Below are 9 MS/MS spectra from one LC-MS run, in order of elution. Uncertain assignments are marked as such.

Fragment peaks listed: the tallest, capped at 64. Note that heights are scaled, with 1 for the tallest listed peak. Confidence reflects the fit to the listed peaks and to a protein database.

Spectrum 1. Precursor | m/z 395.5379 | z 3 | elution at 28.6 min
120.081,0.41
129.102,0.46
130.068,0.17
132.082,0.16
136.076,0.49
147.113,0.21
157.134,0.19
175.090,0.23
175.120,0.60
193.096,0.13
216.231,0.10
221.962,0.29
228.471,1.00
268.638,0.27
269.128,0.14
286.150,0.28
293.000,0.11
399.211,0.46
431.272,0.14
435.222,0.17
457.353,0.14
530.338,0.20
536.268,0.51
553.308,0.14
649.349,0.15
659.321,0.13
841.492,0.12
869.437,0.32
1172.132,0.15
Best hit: MAIGYLHSHR (90%)
Molecular formula: C52H81N17O13S
Matched intensity: 39%
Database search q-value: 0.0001
Order taken from the database: M1-I3, G4-L6, S8-H9
Labelled peaks: [(136.08, "Y immonium"), (175.09, "a2"), (175.12, "y1"), (268.64, "y4 2+"), (399.21, "y3"), (435.22, "y7 2+"), (536.27, "y4"), (869.44, "y7")]

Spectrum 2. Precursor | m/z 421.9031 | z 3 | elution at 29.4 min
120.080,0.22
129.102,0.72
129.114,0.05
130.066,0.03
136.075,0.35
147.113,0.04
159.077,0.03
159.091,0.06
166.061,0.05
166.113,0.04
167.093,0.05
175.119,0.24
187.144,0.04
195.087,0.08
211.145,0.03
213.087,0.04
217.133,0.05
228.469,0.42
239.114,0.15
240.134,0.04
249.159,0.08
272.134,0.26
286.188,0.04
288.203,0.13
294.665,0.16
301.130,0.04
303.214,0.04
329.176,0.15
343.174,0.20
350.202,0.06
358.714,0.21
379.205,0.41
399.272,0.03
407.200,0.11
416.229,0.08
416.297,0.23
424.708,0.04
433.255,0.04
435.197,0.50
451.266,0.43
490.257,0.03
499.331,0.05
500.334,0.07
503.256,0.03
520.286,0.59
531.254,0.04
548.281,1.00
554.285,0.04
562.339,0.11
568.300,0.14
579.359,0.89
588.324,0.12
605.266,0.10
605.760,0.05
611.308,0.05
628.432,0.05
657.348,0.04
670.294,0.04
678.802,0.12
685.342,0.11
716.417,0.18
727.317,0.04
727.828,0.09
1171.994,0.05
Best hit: RDYLHYIRK (99%)
Molecular formula: C58H90N18O14
Matched intensity: 60%
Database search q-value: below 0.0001
Order taken from the database: R1-D2
Labelled peaks: [(129.10, "y1-H2O"), (129.11, "a1"), (136.08, "Y immonium"), (147.11, "y1"), (272.13, "b2"), (286.19, "y2-NH3"), (301.13, "int(HY)"), (303.21, "y2"), (343.17, "b5 2+"), (350.20, "y5-NH3 2+"), (358.71, "y5 2+"), (399.27, "y3-NH3"), (407.20, "a3"), (416.23, "p-NH3 3+"), (416.30, "y3"), (424.71, "b6 2+"), (433.26, "int(YIR)"), (435.20, "b3"), (520.29, "a4"), (531.25, "b4-NH3"), (548.28, "b4"), (562.34, "y4-NH3"), (579.36, "y4"), (657.35, "a5"), (685.34, "b5"), (716.42, "y5")]

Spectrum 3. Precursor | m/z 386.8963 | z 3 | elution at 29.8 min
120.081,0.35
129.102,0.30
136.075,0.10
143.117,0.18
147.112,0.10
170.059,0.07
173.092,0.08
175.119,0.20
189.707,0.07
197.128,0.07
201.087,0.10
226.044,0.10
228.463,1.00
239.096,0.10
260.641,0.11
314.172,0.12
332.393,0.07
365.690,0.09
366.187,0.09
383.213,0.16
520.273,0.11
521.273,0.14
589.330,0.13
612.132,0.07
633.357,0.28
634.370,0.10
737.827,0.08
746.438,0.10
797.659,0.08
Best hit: VAELILHHAR (99%)
Molecular formula: C52H87N17O13
Matched intensity: 30%
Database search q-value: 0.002
Order taken from the database: V1-L4, H8-A9
Labelled peaks: [(143.12, "a2"), (175.12, "y1"), (260.64, "y4 2+"), (314.17, "int(AEL)"), (366.19, "y3-NH3"), (383.21, "y3"), (520.27, "y4"), (633.36, "y5"), (746.44, "y6")]

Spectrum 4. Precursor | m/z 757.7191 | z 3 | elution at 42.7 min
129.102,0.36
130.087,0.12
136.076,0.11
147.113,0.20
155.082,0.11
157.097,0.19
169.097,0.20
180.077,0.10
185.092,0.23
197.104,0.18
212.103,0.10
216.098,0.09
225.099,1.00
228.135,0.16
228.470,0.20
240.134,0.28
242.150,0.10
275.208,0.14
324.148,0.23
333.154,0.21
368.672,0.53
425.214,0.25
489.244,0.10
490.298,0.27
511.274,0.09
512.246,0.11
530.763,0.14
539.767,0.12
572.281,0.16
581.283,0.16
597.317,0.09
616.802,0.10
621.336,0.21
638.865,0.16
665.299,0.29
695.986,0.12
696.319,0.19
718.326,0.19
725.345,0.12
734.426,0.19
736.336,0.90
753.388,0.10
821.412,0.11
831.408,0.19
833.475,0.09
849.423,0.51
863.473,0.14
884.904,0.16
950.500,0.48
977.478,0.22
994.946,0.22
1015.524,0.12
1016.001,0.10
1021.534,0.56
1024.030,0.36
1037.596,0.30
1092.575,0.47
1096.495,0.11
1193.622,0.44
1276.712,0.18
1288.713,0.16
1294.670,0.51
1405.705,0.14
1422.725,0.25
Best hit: HSPAGSQALQTTAASELMSQKK (99%)
Molecular formula: C94H159N29O34S
Matched intensity: 77%
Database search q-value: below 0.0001
Order taken from the database: H1-S2, P3-Q7, S19-Q20
Labelled peaks: [(129.10, "y1-H2O"), (130.09, "y1-NH3"), (147.11, "y1"), (157.10, "int(SP-CO)"), (169.10, "int(PA)"), (185.09, "int(SP)"), (197.10, "a2"), (216.10, "int(SQ)"), (225.10, "b2"), (242.15, "int(LQ)"), (275.21, "y2"), (324.15, "b7-H2O 2+"), (333.15, "b7 2+"), (368.67, "b8 2+"), (425.21, "b9 2+"), (489.24, "b10 2+"), (490.30, "y4"), (511.27, "y9 2+"), (512.25, "int(PAGSQA)"), (530.76, "b11-H2O 2+"), (539.77, "b11 2+"), (581.28, "b12-H2O 2+"), (597.32, "y11 2+"), (616.80, "b13-H2O 2+"), (621.34, "y5"), (665.30, "b7"), (718.33, "b8-H2O"), (734.43, "y6"), (736.34, "b8"), (831.41, "b9-H2O"), (849.42, "b9"), (863.47, "y7"), (950.50, "y8"), (977.48, "b10"), (1015.52, "y20-NH3 2+"), (1021.53, "y9"), (1024.03, "y20 2+"), (1092.58, "y10"), (1193.62, "y11"), (1294.67, "y12"), (1405.71, "y13-NH3"), (1422.73, "y13")]

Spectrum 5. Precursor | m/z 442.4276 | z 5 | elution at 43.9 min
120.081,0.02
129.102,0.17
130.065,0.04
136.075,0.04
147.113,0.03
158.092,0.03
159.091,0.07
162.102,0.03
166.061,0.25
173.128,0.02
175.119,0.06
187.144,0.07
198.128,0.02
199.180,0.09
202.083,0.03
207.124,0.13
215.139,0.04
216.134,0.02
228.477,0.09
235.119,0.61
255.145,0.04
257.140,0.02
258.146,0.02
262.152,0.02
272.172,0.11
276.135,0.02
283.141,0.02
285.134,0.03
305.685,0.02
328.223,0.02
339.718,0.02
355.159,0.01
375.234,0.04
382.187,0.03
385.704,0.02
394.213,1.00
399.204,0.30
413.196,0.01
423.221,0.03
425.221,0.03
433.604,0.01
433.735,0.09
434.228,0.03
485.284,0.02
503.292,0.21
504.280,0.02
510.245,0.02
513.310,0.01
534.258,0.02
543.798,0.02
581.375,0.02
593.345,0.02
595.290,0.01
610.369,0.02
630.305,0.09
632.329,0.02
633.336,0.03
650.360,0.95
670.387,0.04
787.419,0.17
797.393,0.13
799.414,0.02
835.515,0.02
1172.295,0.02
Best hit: KGLKDMGYGNWISKPQEEK (60%)
Labelled peaks: [(129.10, "y1-H2O"), (136.08, "Y immonium"), (147.11, "y1"), (159.09, "W immonium"), (258.15, "y2-H2O"), (423.22, "y7 2+"), (630.31, "y5")]

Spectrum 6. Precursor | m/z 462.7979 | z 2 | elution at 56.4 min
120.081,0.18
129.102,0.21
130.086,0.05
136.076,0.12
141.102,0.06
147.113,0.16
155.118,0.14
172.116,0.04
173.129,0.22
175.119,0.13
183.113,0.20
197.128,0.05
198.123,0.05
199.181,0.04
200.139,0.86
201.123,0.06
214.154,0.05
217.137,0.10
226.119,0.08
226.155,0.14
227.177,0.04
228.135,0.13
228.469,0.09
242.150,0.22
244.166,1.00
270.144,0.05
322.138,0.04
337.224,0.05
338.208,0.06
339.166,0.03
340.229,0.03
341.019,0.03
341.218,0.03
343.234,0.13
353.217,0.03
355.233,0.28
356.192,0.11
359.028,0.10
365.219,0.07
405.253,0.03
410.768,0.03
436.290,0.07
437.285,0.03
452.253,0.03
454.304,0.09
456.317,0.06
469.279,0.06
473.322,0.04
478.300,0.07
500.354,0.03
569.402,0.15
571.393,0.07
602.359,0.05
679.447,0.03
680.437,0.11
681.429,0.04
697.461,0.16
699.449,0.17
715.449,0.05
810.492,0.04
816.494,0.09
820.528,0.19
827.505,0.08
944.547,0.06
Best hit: NLQLLVPK (99%)
Molecular formula: C43H77N11O11
Matched intensity: 58%
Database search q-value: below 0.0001
Order taken from the database: N1-L2
Labelled peaks: [(129.10, "y1-H2O"), (130.09, "y1-NH3"), (147.11, "y1"), (197.13, "int(VP)"), (199.18, "int(LL-CO)"), (200.14, "a2"), (214.15, "int(LQ-CO)"), (226.16, "y2-H2O"), (227.18, "int(LL)"), (228.14, "b2"), (242.15, "int(LQ)"), (244.17, "y2"), (339.17, "b3-NH3"), (343.23, "y3"), (355.23, "int(LQL)"), (356.19, "b3"), (452.25, "b4-NH3"), (454.30, "int(QLLV)"), (456.32, "y4"), (469.28, "b4"), (569.40, "y5"), (680.44, "y6-NH3"), (681.43, "b6"), (697.46, "y6")]
Probable second peptide in the scan: SLMIQTLEAVKR/3 at m/z 463.60, with y1 175.12, b2 201.12, y4 473.32, y5 602.36, y6 715.45, y7 816.49, y8 944.55

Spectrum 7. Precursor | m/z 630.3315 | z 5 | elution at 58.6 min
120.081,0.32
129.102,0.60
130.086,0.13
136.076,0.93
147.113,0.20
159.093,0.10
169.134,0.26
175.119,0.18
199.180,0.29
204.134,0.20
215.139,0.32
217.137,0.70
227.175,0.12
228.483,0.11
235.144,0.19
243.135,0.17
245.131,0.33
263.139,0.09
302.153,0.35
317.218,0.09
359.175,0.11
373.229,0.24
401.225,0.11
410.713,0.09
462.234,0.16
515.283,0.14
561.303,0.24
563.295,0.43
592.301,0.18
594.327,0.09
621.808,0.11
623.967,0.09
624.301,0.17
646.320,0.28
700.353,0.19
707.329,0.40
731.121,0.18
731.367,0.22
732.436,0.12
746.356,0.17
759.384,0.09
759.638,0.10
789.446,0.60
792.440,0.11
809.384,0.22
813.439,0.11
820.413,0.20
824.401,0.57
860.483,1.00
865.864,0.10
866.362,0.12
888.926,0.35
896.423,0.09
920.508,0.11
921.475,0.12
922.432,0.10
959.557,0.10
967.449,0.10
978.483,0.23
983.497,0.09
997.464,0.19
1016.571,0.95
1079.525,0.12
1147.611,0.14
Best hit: ILANLDRETVQEKYQDGVYVLHPQYR (60%)
Labelled peaks: [(136.08, "Y immonium"), (175.12, "y1"), (199.18, "a2"), (227.18, "b2"), (563.30, "y4"), (700.35, "y5"), (813.44, "y6")]

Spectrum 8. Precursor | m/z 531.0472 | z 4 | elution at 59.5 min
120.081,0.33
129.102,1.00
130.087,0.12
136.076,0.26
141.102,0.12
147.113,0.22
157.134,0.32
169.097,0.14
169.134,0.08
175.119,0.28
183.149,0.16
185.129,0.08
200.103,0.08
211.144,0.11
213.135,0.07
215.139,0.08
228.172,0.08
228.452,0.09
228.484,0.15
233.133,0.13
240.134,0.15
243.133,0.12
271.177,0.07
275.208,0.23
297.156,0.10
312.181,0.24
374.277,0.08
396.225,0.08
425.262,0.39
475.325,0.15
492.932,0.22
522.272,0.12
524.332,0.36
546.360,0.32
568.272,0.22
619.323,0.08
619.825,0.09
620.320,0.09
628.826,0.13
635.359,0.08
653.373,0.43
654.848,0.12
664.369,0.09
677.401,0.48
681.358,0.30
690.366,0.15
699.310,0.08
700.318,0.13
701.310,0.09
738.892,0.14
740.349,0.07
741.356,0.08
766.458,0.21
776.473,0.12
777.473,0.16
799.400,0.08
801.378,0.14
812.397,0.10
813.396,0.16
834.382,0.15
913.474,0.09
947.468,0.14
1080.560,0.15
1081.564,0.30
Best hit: ALKENKDQLESVLEVLHR (90%)
Molecular formula: C92H157N27O30
Matched intensity: 25%
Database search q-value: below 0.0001
Order taken from the database: A1-L2, K3-S11
Labelled peaks: [(157.13, "a2"), (175.12, "y1"), (185.13, "b2"), (213.14, "y3 2+"), (312.18, "y2"), (425.26, "y3"), (524.33, "y4"), (619.83, "b11-H2O 2+"), (620.32, "b11-NH3 2+"), (628.83, "b11 2+"), (635.36, "y5-H2O"), (653.37, "y5"), (766.46, "y6")]
Probable second peptide in the scan: LPAAGVGDMVMATVKK/3 at m/z 529.96, with y1 147.11, b2 211.14, y2 275.21, y3 374.28, y4 475.33, y5 546.36, y6 677.40, b8 681.36, y7 776.47, b9 812.40

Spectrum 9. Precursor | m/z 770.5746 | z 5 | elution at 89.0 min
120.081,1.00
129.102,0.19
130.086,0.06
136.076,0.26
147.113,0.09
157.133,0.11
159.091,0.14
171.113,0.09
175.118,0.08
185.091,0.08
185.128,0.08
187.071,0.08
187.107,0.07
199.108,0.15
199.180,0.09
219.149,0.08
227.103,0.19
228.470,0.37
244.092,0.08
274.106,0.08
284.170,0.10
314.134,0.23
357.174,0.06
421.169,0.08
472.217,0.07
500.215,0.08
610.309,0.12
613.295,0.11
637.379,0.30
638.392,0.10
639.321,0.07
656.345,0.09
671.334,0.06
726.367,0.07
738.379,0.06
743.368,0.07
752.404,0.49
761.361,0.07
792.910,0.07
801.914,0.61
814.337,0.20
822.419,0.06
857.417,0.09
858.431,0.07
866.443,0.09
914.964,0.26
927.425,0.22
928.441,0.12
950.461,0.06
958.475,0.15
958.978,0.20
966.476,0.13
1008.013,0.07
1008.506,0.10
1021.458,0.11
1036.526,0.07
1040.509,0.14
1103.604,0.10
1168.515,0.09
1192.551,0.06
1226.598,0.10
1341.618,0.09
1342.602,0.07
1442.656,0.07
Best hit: ALGDLWSYDFFSGEFVVSPEPDTSVHTLDPQKHK (90%)
Molecular formula: C177H254N42O55
Matched intensity: 69%
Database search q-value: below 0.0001
Order taken from the database: A1-L2, G3-D4, L5-W6, Y8-D9, F11-V16, P21-V25, H26-L28, P30-K32
Labelled peaks: [(120.08, "F immonium"), (129.10, "y1-H2O"), (130.09, "y1-NH3"), (136.08, "Y immonium"), (147.11, "y1"), (157.13, "a2"), (159.09, "W immonium"), (171.11, "int(LG)"), (185.09, "int(SP)"), (185.13, "b2"), (187.07, "int(GE)"), (187.11, "int(VS)"), (199.11, "int(PE-CO)"), (227.10, "int(PE)"), (284.17, "y2"), (314.13, "int(SPE)"), (357.17, "b4"), (421.17, "int(FSGE)"), (472.22, "int(GDLW)"), (610.31, "y16 3+"), (637.38, "y5"), (639.32, "y17 3+"), (656.35, "b6"), (743.37, "b7"), (752.40, "y6"), (792.91, "y14-H2O 2+"), (801.91, "y14 2+"), (857.42, "y15-H2O 2+"), (866.44, "y15 2+"), (914.96, "y16 2+"), (958.48, "y17 2+"), (958.98, "y17 2+ M+1"), (1008.01, "y18 2+"), (1008.51, "y18 2+ M+1"), (1021.46, "b9"), (1103.60, "y9"), (1168.52, "b10")]

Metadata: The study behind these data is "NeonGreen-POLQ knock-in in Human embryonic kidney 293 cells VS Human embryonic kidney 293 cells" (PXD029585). The specimen is from Homo sapiens. Sample details: strain: HEK-293T; material: nuclear extract; extract: mNeonGreen-Trap immunoprecipitation. Peptides were generated by digestion with trypsin. These are HCD spectra acquired on Orbitrap Exploris 480.